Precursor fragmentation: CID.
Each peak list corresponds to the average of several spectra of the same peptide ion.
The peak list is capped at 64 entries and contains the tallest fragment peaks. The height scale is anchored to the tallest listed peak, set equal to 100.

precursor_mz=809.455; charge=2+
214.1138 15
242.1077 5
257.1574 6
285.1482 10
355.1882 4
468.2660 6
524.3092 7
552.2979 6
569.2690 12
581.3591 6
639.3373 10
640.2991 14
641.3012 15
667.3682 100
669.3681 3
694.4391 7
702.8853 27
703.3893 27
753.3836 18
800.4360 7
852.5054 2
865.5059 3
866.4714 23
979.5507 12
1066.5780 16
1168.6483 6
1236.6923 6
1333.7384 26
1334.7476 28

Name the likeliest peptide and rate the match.
1. AAAAPGLSLLLASFMGK	99%

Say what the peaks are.
| m/z | ion |
|---|---|
| 569.2690 | y5 |
| 640.2991 | y6 |
| 753.3836 | y7 |
| 866.4714 | y8 |
| 979.5507 | y9 |
| 1066.5780 | y10 |
| 1236.6923 | y12 |
| 1333.7384 | y13 |
| 667.3682 | y13^2 |
| 702.8853 | y14^2 |
| 214.1138 | b3 |
| 285.1482 | b4 |
| 552.2979 | b7 |
| 639.3373 | b8 |
| 865.5059 | b10 |
| 257.1574 | a4 |
| 524.3092 | a7 |
| 800.4360 | precursor-18^2 |
| 355.1882 | int(PGLS) |
| 581.3591 | int(PGLSLL) |
| 703.3893 | y14^2 13C |
| 1334.7476 | y13 13C |

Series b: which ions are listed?
b3, b4, b7, b8 and b10.